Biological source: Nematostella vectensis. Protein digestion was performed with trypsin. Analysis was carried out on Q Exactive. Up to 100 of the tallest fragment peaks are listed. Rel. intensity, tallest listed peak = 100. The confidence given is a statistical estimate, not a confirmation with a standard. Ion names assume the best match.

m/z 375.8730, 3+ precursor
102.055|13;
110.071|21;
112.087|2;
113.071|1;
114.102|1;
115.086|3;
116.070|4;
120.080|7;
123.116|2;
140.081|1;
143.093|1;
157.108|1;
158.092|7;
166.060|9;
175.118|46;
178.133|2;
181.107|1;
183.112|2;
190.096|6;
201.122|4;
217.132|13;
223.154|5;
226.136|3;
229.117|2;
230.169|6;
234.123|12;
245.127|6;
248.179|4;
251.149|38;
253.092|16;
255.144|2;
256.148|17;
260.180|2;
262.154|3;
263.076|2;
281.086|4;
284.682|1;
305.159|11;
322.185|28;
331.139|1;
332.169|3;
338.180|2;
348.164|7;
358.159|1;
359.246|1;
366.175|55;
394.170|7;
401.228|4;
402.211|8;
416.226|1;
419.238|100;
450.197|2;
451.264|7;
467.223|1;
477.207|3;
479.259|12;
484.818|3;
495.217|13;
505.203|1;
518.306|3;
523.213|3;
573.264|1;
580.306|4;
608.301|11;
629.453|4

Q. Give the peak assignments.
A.
| m/z | ion |
|---|---|
| 175.12 | y1 |
| 322.19 | y2 |
| 419.24 | y3 |
| 518.31 | y4 |
| 251.15 | b2 |
| 366.18 | b3 |
| 479.26 | b4 |
| 608.30 | b5 |
| 157.11 | y1-H2O |
| 158.09 | y1-NH3 |
| 305.16 | y2-NH3 |
| 401.23 | y3-H2O |
| 402.21 | y3-NH3 |
| 348.16 | b3-H2O |
| 223.15 | a2 |
| 338.18 | a3 |
| 451.26 | a4 |
| 580.31 | a5 |
| 201.12 | int. DI-CO |
| 217.13 | int. PF-CO |
| 229.12 | int. DI |
| 245.13 | int. PF |
| 253.09 | int. HD |
| 358.16 | int. DIE |
| 495.22 | int. HDIE |
| 102.06 | immonium E |
| 110.07 | immonium H |
| 112.09 | immonium R-NH3 |
| 120.08 | immonium F |

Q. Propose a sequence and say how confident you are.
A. LHDIEVPFR (prob. 99%)

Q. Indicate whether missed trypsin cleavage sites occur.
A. Missed cleavages: none.